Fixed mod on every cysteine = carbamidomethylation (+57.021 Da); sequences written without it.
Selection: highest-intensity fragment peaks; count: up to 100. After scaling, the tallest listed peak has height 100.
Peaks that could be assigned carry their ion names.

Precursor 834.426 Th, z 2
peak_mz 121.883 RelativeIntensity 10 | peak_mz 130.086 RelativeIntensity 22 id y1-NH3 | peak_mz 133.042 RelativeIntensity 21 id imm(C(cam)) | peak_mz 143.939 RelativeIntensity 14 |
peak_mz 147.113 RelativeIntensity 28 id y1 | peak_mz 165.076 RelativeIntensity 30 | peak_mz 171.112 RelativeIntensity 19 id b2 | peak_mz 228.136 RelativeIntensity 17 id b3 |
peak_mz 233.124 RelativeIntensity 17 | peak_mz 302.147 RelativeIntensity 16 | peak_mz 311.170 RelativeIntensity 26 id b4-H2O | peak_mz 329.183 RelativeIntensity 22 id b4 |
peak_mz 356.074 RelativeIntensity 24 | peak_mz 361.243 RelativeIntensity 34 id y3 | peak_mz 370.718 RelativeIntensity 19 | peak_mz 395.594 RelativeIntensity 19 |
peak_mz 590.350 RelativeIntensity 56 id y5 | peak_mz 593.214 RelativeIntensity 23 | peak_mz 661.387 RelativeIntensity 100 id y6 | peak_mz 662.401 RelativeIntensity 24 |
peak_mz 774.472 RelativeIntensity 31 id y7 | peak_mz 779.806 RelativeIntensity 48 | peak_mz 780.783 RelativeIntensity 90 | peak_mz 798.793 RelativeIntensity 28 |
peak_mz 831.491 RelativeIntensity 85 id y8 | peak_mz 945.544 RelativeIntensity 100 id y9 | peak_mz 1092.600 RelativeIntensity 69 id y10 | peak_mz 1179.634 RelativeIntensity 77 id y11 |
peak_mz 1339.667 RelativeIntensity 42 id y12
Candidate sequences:
1. IGGTCSFNGLATQTIK	99%
Mods: only the fixed ones; Molecular formula: C71H118N20O24S; Bond coverage: 12 of 15; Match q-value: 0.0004; Residues the ladder does not order: I1-G2, T12-Q13, T14-I15

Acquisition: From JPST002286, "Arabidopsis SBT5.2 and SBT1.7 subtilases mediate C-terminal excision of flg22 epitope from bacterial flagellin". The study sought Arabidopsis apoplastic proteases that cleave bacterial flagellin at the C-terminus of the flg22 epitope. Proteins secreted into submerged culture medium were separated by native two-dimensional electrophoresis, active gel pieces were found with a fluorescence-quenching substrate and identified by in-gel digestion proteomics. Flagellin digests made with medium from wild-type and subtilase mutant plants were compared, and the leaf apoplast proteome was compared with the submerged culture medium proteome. The sample: organism: Arabidopsis thaliana; strain: Columbia; material: native 2D gel piece of submerged culture medium; genotype: wild type; medium: B5 liquid medium with 1% sucrose; extract: in-gel Lys-C/trypsin digest. Peptides were generated by digestion with trypsin. Instrument: Q Exactive (fragmentation by HCD).